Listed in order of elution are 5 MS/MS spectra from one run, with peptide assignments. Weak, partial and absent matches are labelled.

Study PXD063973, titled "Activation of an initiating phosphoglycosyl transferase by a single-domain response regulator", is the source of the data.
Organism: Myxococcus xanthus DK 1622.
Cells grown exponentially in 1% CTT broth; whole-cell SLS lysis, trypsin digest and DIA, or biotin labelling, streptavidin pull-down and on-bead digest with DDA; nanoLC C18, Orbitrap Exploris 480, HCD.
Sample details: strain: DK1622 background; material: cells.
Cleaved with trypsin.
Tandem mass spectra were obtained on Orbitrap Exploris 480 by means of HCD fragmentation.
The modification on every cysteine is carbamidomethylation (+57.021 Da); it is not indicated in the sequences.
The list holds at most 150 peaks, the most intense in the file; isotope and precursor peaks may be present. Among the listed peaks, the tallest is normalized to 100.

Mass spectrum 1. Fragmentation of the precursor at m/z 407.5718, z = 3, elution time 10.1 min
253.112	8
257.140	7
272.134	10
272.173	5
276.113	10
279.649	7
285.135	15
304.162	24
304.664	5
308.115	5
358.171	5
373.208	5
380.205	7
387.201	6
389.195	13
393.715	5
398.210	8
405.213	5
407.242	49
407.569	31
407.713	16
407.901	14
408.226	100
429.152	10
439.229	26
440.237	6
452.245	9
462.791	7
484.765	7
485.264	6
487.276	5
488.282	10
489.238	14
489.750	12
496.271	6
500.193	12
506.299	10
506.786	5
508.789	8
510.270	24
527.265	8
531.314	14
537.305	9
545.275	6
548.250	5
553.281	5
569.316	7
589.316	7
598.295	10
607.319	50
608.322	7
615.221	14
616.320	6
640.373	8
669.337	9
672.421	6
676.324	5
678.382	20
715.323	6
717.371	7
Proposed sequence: no peptide assigned
Several fragments fit a peptide of similar m/z: GHSM(ox)ADPATYR (3+), giving b4+ 429.152, y3+ 439.229, b5+ 500.193, y4+ 510.270, y5+ 607.319, b6+ 615.221

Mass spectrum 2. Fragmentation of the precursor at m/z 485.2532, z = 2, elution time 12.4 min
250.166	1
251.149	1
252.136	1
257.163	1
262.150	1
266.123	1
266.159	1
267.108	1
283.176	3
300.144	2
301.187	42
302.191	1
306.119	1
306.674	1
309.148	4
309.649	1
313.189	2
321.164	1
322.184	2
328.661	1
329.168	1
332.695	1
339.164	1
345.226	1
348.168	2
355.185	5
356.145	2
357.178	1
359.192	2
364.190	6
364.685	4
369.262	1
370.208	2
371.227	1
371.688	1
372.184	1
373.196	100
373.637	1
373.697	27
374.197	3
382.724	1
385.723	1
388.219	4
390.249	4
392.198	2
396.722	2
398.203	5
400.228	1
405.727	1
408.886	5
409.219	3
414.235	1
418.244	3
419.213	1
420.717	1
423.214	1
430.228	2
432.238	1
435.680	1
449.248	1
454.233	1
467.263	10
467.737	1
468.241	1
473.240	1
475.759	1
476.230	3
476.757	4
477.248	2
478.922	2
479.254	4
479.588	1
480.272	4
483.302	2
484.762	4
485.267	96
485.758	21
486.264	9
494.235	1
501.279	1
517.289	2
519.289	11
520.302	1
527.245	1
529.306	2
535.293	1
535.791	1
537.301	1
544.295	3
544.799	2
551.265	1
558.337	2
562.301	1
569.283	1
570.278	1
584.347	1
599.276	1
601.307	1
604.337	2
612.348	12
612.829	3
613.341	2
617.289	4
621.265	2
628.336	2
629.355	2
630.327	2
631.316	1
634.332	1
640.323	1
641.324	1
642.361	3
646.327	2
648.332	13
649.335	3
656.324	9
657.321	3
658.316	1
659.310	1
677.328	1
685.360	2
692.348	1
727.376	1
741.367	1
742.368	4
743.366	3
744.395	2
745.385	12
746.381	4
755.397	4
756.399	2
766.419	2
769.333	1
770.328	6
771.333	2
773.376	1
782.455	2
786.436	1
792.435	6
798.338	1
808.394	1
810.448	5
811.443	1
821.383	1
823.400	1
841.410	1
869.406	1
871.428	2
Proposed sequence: (pyro)-QIPEESRK
P(correct): 65%
Alternative assignments: another sequence or form, 35%
Interpreted peaks:
356.145 internal PEE
364.190 y6-H2O++
364.685 y6-NH3++
373.196 y6++
373.697 y6++ 13C
374.197 y6++ 13C2
390.249 y3+
501.279 y4-H2O+
519.289 y4+
599.276 internal PEESR
630.327 y5-H2O+
648.332 y5+
649.335 y5+ 13C
727.376 y6-H2O+
745.385 y6+
823.400 b7+

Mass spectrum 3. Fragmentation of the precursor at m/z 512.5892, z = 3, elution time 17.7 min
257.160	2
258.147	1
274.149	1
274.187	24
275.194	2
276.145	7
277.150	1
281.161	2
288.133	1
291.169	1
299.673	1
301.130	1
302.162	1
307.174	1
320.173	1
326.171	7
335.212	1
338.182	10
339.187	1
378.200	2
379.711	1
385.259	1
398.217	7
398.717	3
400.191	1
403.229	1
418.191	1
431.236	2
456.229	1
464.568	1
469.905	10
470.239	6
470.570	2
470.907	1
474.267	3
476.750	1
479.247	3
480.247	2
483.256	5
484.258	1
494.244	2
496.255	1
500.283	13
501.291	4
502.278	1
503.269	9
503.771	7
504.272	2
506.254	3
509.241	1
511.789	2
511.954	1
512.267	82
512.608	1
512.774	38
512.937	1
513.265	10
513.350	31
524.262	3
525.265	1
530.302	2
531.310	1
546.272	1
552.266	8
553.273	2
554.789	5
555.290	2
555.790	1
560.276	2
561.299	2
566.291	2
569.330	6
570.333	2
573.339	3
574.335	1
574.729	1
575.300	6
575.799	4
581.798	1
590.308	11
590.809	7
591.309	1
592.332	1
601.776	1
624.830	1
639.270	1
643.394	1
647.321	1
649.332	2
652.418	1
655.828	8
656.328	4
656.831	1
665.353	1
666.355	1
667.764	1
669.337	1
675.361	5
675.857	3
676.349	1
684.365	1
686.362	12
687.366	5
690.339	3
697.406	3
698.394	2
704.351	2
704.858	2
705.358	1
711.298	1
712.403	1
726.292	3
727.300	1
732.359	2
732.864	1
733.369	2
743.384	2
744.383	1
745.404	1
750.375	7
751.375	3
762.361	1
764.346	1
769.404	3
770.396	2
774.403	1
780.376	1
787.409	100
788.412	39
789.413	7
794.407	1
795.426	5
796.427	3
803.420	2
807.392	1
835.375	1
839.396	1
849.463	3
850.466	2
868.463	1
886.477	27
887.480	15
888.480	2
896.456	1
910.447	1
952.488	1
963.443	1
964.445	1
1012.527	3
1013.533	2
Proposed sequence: none found
Several fragments fit a peptide of similar m/z: HVTWPEVR (2+), giving y2+ 274.187, b3+ 338.182, y3+ 403.229, y4+ 500.283, b4+ 524.262, y5+ 686.362, y6+ 787.409, y7+ 886.477

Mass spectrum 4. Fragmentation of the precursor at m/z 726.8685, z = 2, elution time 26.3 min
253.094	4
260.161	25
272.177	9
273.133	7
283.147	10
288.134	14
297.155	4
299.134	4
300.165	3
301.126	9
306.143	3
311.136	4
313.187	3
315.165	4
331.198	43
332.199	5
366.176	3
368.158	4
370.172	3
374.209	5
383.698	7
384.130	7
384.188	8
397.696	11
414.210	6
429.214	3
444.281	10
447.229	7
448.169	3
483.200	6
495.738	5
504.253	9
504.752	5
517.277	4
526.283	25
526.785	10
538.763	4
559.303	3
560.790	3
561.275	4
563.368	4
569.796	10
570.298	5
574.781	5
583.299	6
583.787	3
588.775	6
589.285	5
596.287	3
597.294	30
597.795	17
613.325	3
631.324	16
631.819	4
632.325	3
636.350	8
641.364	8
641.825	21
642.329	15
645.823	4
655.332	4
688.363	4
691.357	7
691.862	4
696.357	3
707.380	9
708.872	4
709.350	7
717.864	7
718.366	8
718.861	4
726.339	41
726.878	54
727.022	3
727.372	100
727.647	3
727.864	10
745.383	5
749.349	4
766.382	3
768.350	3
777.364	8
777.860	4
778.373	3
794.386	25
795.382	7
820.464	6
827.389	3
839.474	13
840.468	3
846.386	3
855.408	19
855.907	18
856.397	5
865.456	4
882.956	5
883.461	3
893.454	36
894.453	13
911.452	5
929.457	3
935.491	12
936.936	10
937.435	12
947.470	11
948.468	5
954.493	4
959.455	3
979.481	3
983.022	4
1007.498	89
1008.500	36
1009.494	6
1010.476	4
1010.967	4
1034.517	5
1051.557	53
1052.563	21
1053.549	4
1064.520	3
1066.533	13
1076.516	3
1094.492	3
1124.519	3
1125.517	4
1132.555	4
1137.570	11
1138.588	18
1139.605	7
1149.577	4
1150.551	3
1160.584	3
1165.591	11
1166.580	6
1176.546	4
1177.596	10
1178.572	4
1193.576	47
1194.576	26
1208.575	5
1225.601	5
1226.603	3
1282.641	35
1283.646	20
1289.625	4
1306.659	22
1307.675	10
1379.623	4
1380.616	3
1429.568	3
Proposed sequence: unidentified
Several fragments fit a peptide of similar m/z: ASFYGVENGKDTYWDIPSK (3+), giving b3+ 306.143, y3+ 331.198, y4+ 444.281, y6+ 745.383, y8+ 1009.494, y9+ 1124.519

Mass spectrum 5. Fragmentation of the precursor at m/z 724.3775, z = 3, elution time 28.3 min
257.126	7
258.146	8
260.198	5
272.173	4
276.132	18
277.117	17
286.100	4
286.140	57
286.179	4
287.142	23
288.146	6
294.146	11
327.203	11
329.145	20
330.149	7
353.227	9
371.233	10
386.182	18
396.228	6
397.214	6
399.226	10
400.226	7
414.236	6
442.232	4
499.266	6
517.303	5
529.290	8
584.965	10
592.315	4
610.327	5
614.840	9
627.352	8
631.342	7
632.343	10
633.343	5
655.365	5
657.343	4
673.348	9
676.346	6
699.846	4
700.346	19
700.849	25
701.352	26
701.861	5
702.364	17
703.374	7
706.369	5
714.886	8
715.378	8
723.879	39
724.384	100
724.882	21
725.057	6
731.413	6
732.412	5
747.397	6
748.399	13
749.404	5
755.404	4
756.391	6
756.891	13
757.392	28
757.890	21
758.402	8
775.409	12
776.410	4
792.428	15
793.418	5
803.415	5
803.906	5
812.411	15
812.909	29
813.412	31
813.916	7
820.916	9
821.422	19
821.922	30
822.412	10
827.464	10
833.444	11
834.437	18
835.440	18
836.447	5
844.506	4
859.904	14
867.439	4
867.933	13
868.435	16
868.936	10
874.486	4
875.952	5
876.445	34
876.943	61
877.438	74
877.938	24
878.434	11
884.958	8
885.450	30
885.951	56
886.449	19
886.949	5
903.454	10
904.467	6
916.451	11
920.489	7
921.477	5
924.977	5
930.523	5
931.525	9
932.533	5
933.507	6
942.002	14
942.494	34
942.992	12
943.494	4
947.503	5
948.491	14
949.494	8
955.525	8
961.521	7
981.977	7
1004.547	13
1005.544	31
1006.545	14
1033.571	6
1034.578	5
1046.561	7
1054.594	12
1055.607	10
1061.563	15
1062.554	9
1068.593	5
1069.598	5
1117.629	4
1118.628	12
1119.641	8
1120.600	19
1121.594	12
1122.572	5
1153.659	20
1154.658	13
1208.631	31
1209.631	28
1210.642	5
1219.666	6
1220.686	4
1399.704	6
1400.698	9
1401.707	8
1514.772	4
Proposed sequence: no confident match